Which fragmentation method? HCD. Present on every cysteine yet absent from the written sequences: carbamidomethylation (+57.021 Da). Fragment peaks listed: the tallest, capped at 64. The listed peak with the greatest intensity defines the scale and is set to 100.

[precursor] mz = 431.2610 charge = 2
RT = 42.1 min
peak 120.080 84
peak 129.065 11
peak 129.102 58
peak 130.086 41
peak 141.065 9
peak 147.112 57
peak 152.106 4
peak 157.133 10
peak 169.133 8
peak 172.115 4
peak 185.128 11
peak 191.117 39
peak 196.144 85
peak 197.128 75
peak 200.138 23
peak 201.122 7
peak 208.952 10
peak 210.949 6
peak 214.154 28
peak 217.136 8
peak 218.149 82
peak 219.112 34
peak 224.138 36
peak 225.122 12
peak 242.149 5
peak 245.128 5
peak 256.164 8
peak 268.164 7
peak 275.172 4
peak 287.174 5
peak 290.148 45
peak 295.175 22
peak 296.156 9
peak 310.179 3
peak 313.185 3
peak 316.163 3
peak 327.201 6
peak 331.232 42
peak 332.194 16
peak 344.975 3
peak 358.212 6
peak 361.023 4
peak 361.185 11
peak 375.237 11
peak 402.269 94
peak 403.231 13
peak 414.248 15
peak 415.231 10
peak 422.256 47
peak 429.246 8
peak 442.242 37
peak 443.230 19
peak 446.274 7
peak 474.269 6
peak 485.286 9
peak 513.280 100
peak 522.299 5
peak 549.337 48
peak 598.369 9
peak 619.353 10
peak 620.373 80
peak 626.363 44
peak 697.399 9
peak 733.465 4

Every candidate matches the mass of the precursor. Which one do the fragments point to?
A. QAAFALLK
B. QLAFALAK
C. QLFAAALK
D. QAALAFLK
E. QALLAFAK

Final answer: B, QLAFALAK. b and y ions matched: 2 for A, 9 for B, 6 for C, 2 for D and 6 for E.

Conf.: 0.99
Annotated peaks: {"147.112": "y1", "218.149": "y2", "331.232": "y3", "402.269": "y4", "549.337": "y5", "275.172": "y5^2+", "620.373": "y6", "242.149": "b2", "313.185": "b3", "129.102": "y1-H2O", "130.086": "y1-NH3", "200.138": "y2-H2O", "201.122": "y2-NH3", "224.138": "b2-H2O", "225.122": "b2-NH3", "295.175": "b3-H2O", "296.156": "b3-NH3", "442.242": "b4-H2O", "443.230": "b4-NH3", "513.280": "b5-H2O", "626.363": "b6-H2O", "697.399": "b7-H2O", "214.154": "a2", "422.256": "precursor-H2O^2+", "157.133": "int(LA-CO)", "185.128": "int(LA)", "191.117": "int(AF-CO)", "219.112": "int(AF)", "256.164": "int(ALA)", "290.148": "int(AFA)", "332.194": "int(LAF)", "403.231": "int(LAFA)", "120.080": "imm F"}